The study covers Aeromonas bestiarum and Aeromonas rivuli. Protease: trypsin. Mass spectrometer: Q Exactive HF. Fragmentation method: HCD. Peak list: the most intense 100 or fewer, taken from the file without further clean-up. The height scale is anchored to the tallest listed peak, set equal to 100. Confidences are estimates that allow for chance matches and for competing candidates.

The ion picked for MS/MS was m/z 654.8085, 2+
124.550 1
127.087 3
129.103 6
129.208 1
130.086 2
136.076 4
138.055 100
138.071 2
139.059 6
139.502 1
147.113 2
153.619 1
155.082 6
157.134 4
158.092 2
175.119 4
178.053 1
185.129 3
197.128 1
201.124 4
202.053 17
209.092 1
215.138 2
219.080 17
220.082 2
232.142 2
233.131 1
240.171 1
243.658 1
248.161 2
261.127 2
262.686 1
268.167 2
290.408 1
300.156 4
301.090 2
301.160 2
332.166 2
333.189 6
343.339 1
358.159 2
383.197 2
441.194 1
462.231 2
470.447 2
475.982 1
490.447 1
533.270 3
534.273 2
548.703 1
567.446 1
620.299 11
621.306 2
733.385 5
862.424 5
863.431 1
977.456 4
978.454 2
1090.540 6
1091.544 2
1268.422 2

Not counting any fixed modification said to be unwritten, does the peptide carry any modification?
Yes, the peptide has oxidation on M2.

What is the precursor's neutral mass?
That works out to 1307.602 Da: (m/z − 1.00728) × 2.

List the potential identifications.
AM[+15.9949]LDELSAETGR [confident]

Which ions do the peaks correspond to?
{"175.12": "y1", "232.14": "y2", "333.19": "y3", "462.23": "y4", "533.27": "y5", "620.30": "y6", "733.39": "y7", "862.42": "y8", "977.46": "y9", "1090.54": "y10", "219.08": "b2", "332.17": "b3", "158.09": "y1-NH3", "155.08": "b2-CH4SO", "268.17": "b3-CH4SO", "358.16": "int LDE", "220.08": "b2 iso1", "534.27": "y5 iso1", "621.31": "y6 iso1", "863.43": "y8 iso1", "978.45": "y9 iso1", "1091.54": "y10 iso1"}

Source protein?
chitinase (OB935_18850, A0ABT7Q3G8, Aeromonas bestiarum), residues 344 to 355 (shared; other genes: 1).

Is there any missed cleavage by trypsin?
No missed sites.

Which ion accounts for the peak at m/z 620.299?
For m/z 620.299, the assignment is y6: the last 6 residues (SAETGR), charge 1+.

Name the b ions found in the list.
b2 and b3.